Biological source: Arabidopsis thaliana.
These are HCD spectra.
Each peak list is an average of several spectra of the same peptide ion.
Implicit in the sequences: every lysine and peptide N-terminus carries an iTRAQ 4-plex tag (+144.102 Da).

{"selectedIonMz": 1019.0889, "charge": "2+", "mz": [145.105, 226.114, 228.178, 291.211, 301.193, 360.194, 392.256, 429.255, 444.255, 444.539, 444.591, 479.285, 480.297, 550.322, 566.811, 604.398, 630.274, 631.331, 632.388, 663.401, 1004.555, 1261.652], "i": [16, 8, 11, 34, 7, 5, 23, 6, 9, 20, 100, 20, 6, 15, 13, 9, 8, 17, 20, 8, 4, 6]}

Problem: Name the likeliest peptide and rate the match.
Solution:
* TNKPQFQEIIASTK, almost certain

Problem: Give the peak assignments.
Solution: whole tag at 145.105; internal PQ at 226.114; y1 at 291.211; b2 at 360.194; y2 at 392.256; y3 at 479.285; y3 iso1 at 480.297; y4 at 550.322; b7++ at 566.811; internal PQFQE at 630.274; b8++ at 631.331; b3 at 632.388; y5 at 663.401; b6 at 1004.555; b8 at 1261.652

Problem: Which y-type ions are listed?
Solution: y1, y2, y3, y4 and y5.